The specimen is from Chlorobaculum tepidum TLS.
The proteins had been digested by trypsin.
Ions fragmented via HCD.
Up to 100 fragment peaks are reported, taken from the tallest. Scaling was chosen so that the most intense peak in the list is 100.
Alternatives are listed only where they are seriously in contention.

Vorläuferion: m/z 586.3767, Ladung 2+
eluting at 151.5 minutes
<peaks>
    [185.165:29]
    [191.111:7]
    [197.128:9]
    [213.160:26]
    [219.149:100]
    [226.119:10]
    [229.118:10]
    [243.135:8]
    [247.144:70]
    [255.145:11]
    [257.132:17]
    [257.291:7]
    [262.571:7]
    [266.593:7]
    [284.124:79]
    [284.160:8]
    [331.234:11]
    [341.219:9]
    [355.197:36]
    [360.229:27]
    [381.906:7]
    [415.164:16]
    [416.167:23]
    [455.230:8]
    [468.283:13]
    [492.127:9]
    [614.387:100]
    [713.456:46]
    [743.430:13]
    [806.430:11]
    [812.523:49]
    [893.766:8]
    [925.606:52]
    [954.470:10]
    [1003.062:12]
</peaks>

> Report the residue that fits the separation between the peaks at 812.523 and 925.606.
The separation is 113.083, consistent with leucine or isoleucine (L/I) at residue mass 113.084.

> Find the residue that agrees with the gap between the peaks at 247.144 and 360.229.
Difference 113.085, in line with leucine or isoleucine (L/I) (residue mass 113.084).

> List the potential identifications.
FVIVVPSVAIK - 99%

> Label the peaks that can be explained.
y6 614.387
a2 219.149
b2 247.144
y9 925.606
y8 812.523
y7 713.456
int(PSVA) 355.197
int(VI-CO) 185.165
b3 360.229
int(VI) 213.160
int(PSVAI) 468.283
y3 331.234
int(VP) 197.128
int(VPS) 284.160

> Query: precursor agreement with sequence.
Calc. m/z 586.3761, error +1.0 ppm.

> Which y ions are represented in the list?
y3, y6, y7, y8 and y9.

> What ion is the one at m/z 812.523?
The signal at m/z 812.523 corresponds to y8, namely the last 8 residues (VVPSVAIK), charge 1+.

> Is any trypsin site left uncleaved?
No, none.